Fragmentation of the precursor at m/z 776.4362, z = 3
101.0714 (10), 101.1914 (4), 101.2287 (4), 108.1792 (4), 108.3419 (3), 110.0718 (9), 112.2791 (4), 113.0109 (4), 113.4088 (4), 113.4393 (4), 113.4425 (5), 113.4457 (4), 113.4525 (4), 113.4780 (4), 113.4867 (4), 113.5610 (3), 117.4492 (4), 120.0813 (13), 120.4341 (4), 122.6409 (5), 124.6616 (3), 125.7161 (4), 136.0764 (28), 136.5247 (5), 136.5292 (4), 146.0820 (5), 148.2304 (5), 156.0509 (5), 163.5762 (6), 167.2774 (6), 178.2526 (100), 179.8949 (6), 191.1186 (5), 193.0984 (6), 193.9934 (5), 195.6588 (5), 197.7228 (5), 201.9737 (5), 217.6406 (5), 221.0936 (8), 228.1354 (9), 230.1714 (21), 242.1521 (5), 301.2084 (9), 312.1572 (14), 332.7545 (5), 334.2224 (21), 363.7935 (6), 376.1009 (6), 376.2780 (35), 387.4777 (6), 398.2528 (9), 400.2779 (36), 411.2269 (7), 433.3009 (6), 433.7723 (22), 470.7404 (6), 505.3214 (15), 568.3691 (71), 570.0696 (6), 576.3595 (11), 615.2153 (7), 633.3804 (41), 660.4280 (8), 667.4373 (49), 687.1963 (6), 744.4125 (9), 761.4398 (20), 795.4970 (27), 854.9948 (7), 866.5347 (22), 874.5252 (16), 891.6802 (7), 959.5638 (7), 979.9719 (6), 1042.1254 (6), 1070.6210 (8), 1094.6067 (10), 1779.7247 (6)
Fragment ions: 376.2780: y(1), 505.3214: y(2), 576.3595: y(3), 633.3804: y(4), 761.4398: y(5), 874.5252: y(6), 1094.6067: y(8), 301.2084: b(1), 400.2779: b(2), 568.3691: b(4), 667.4373: b(5), 795.4970: b(6), 866.5347: b(7), 1070.6210: b(9), 744.4125: y(5)-NH3, 193.0984: int(GY-CO), 221.0936: int(GY), 228.1354: int(VQ), 242.1521: int(LQ), 101.0714: immonium Q, 120.0813: immonium F, 136.0764: immonium Y, 230.1714: intact tag
Shortlist:
* [TMT6plex]-AVPAVQAFGYGYLQGAEK[TMT6plex], probability 0.99
Elemental formula: C103[13C]8H169N23[15N]2O29 | Precursor error: +6.0 ppm | Intensity explained: 53% | Bonds covered: 14 of 17 | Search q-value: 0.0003 | Protein match: Basic membrane lipoprotein (Dhaf_2259, B8FSS9) | Position in protein: 184-201 | Taxon: Desulfitobacterium hafniense | Specificity: one end was not made by the enzyme | Residues whose order the peaks leave open: P3-A4, F8-G9, G11-Y12

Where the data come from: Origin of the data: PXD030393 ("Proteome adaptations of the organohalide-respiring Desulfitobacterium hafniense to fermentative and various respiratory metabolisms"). organism=Desulfitobacterium hafniense DCB-2. Sample details: strain: DCB-2; material: cells; extract: OFF-Gel peptide fraction; fraction: 05. Enzymatic digestion was performed using trypsin. The instrument was Orbitrap Fusion Lumos, and the fragmentation method was HCD.